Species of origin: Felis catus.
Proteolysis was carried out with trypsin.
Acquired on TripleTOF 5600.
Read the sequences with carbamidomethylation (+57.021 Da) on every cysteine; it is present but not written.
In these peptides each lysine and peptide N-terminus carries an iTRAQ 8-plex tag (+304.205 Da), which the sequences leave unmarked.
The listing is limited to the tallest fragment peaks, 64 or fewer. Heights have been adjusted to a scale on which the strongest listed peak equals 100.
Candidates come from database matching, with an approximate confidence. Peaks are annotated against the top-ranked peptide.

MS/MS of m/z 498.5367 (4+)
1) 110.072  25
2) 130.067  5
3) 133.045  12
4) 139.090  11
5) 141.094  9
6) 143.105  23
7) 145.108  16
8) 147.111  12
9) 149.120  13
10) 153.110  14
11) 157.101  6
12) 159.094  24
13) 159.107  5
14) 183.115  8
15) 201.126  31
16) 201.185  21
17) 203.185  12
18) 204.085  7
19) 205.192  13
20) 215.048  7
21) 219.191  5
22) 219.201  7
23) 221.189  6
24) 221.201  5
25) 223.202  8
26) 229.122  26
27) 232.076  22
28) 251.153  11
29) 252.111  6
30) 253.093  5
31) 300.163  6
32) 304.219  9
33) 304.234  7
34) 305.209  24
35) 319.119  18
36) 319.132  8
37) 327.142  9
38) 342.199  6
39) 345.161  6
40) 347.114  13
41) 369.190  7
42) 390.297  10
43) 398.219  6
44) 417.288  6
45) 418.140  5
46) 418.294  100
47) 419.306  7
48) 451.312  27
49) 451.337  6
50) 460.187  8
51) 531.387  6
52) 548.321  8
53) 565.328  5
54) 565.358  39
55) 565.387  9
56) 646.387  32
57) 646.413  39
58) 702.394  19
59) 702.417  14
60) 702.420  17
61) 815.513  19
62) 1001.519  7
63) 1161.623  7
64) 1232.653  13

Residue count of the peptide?
A total of 11 residues.

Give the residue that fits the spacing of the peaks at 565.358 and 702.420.
For a gap of 137.062, the match is histidine (H), with residue mass 137.059.

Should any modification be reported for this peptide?
No, there is none to report.

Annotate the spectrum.
451.312 [y1], 565.358 [y2], 702.420 [y3], 815.513 [y4], 1161.623 [y6], 1232.653 [y7], 418.294 [b1], 531.387 [b2], 646.413 [b3], 390.297 [a1], 345.161 [int(IAC)], 460.187 [int(DIAC)], 110.072 [H immonium], 159.094 [W immonium]

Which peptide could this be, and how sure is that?
LLDIACWLHNK - confident, 99%